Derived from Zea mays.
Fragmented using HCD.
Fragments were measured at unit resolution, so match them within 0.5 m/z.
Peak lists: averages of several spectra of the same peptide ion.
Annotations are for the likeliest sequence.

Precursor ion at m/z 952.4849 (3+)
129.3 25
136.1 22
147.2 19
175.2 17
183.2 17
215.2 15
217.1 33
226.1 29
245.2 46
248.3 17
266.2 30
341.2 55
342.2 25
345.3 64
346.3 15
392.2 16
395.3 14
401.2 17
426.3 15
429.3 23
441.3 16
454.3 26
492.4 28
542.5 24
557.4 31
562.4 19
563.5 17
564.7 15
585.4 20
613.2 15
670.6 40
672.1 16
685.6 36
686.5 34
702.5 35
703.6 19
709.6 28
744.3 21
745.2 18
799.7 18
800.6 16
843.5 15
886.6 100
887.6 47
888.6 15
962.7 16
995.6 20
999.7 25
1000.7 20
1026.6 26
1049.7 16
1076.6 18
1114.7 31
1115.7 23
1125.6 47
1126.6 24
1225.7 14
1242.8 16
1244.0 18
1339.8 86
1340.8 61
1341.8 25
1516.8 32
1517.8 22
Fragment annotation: 147.2 is y1 | 248.3 is y2 | 345.3 is y3 | 492.4 is y4 | 702.5 is y6 | 395.3 is y7²⁺ | 886.6 is y8 | 999.7 is y9 | 1114.7 is y10 | 1242.8 is y11 | 1339.8 is y12 | 670.6 is y12²⁺ | 744.3 is y13²⁺ | 266.2 is b3 | 429.3 is b4 | 215.2 is b4²⁺ | 557.4 is b5 | 1026.6 is b9 | 1125.6 is b10 | 685.6 is b12²⁺ | 1516.8 is b13 | 1225.7 is y11-NH3 | 401.2 is a4 | 136.1 is imm(Y) | 703.6 is y6 13C | 887.6 is y8 13C | 1000.7 is y9 13C | 1115.7 is y10 13C | 1126.6 is b10 13C | 1340.8 is y12 13C | 1517.8 is b13 13C
ID: AGHYQKPEDVPFFPQDLPSPLFPTK
Posterior probability: 0.99
Next best: none
Mods: none
Chemical formula: C136H195N31O37
Backbone bonds with an ion: 17 of 24
Source protein: Chorismate mutase 2, cytosolic (CM2, B4FUP5)
Organism: Zea mays
Order not shown by the fragments: A1-H3, K6-D9, P11-F12, P20-L21